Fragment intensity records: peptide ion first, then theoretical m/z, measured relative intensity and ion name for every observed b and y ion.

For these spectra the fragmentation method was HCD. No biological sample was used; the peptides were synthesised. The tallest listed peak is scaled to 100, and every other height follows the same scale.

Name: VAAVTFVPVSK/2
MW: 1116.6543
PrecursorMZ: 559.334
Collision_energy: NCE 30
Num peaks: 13
147.113 39 y1
171.113 79 b2
234.145 17 y2
242.150 92 b3
341.218 12 b4
389.229 6 y7^2
430.266 70 y4
529.334 14 y5
676.403 36 y6
777.451 100 y7
876.519 31 y8
947.556 44 y9
1018.593 9 y10

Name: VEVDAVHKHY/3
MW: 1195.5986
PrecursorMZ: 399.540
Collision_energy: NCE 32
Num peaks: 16
182.081 18 y1
229.118 36 b2
292.651 15 y4^2
319.140 100 y2
342.185 12 y5^2
377.703 22 y6^2
435.217 29 y7^2
443.214 1 b4
447.235 29 y3
484.751 21 y8^2
514.251 2 b5
549.272 9 y9^2
584.294 44 y4
683.362 16 y5
754.399 16 y6
869.426 39 y7

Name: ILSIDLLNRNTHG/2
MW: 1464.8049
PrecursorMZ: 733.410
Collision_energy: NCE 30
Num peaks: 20
213.098 63 y2
227.175 75 b2
314.146 13 y3
314.207 43 b3
462.754 12 y8^2
520.268 12 y9^2
542.318 20 b5
576.810 20 y10^2
584.290 12 y5
620.326 100 y11^2
655.403 8 b6
676.868 67 y12^2
695.894 20 b12^2
698.333 50 y6
811.417 37 y7
924.501 41 y8
1039.528 75 y9
1239.644 89 y11
1253.721 38 b11
1352.728 7 y12

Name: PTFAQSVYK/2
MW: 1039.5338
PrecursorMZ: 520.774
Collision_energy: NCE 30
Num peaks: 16
147.113 32 y1
199.108 67 b2
310.176 28 y2
346.176 11 b3
409.245 6 y3
417.213 9 b4
421.724 4 y7^2
472.248 11 y8^2
496.277 17 y4
545.272 8 b5
624.335 22 y5
632.304 10 b6
695.372 40 y6
731.372 7 b7
842.441 100 y7
943.488 67 y8